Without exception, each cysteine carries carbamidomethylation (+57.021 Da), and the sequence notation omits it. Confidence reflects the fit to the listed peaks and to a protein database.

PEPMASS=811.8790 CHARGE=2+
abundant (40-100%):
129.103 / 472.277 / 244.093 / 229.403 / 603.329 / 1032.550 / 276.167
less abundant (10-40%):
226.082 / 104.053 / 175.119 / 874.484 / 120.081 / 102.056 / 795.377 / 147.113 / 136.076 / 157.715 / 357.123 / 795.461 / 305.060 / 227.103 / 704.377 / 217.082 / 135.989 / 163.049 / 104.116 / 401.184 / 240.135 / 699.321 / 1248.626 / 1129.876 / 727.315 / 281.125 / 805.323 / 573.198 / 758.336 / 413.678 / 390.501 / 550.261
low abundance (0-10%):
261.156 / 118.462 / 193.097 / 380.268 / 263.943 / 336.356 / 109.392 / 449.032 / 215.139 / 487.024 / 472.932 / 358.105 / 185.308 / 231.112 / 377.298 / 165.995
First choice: ENMDTGTGLTPVMTR
Posterior probability: 99%
Other candidates: none in contention
Modified residues: none
Molecular formula: C65H111N19O25S2
Calculated monoisotopic mass: 1621.7440 Da
Matched intensity: 36%
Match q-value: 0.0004
Taxon: Mus musculus
Precursor neutral mass: 1621.743 Da
Residues the ladder does not order: E1-N2, D4-T5, G6-T7, G8-L9, P11-M13
Fragment ions: a1 at 102.056; immonium M at 104.053; y1 at 175.119; b2-H2O at 226.082; b2 at 244.093; y2 at 276.167; b3-H2O at 357.123; b3-NH3 at 358.105; b5-H2O at 573.198; y5 at 603.329; y6 at 704.377; y8 at 874.484; y10 at 1032.550; y12 at 1248.626

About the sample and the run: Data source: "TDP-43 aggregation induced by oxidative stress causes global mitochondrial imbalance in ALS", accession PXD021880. The sample is from Mus musculus. The protein sample was treated with trypsin for digestion. Instrument = Q Exactive HF. Note that fragments of known charge are reported as if singly charged.